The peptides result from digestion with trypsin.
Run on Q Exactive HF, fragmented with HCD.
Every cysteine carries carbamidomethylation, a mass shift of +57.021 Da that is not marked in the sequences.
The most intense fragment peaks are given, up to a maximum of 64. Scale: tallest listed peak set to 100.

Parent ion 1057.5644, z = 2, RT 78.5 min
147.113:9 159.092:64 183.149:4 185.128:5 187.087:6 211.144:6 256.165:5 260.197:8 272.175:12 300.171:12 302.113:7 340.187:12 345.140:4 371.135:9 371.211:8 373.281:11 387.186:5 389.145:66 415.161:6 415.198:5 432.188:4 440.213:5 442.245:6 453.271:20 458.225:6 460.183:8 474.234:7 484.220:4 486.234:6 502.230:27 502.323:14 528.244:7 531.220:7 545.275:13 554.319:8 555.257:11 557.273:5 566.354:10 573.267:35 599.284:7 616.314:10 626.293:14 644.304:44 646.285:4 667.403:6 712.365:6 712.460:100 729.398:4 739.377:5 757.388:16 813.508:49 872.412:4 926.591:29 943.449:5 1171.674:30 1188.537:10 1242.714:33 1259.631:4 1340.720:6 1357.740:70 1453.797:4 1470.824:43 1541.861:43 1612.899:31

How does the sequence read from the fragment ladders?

Precursor m/z 1057.5644 at 2+ works out to 2113.114 Da neutral mass.

Series: y; read from: C-terminus; start: water plus a proton (19.018):
y1 147.113: +128.095 = K
y2 260.197: +113.084 = L/I
y3 373.281: +113.084 = L/I
y4 502.323: +129.042 = E
y6 712.460: +210.137 = a gap consistent with L/I + P
y7 813.508: +101.048 = T
y8 926.591: +113.083 = L/I
y10 1171.674: +245.083 = a gap consistent with M + N
y11 1242.714: +71.040 = A
y12 1357.740: +115.026 = D
y13 1470.824: +113.084 = L/I
y14 1541.861: +71.037 = A
y15 1612.899: +71.038 = A
From the final y ion to the full peptide (MH+): 501.22 = residues left unassigned

b series, read from the N-terminus, starting from a proton (1.007):
b(n) 389.145: +388.138 = residues left unassigned
b(n) 502.230: +113.085 = L/I
b(n) 573.267: +71.037 = A
b(n) 644.304: +71.037 = A
b(n) 757.388: +113.084 = L/I
b(n) 872.412: +115.024 = D
b(n) 943.449: +71.037 = A
b(n) 1188.537: +245.088 = a gap consistent with M + N

What the steps support is <gap 388.138>LAALDA<gap 245.088>LT<gap 210.137>ELLK; they leave the rest open. Leu and Ile weigh the same, so both are written L.

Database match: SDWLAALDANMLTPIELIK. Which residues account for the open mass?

Gap 388.138 -> SDW (388.138)
Gap 245.088 -> NM (245.083)
Gap 210.137 -> PI (210.137)
Peptide mass: 2113.113 Da (calculated).

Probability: 99%
Peak annotations:
y6 712.46
y12 1357.74
b3 389.15
Imm-W 159.09
y7 813.51
b6 644.30
y13 1470.82
y14 1541.86
b5 573.27
y11 1242.71
y15 1612.90
y10 1171.67
y8 926.59
b4 502.23
int PIEL 453.27
b7 757.39
b6-H2O 626.29
y4 502.32
a5 545.28
int WL 300.17
int WL-CO 272.18
int PIE 340.19
y3 373.28
b5-H2O 555.26
b11 1188.54
int PIELI 566.35
y1 147.11
b3-H2O 371.14
y2 260.20
int DW 302.11
a4 474.23
int PI 211.14
int DWLA 486.23
int WLAA 442.25
y12-NH3 1340.72
b9 943.45
int DWL 415.20
b7-H2O 739.38
int LA 185.13
int LAA 256.17
b8 872.41
y13-NH3 1453.80
int PI-CO 183.15
b4-H2O 484.22
a7 729.40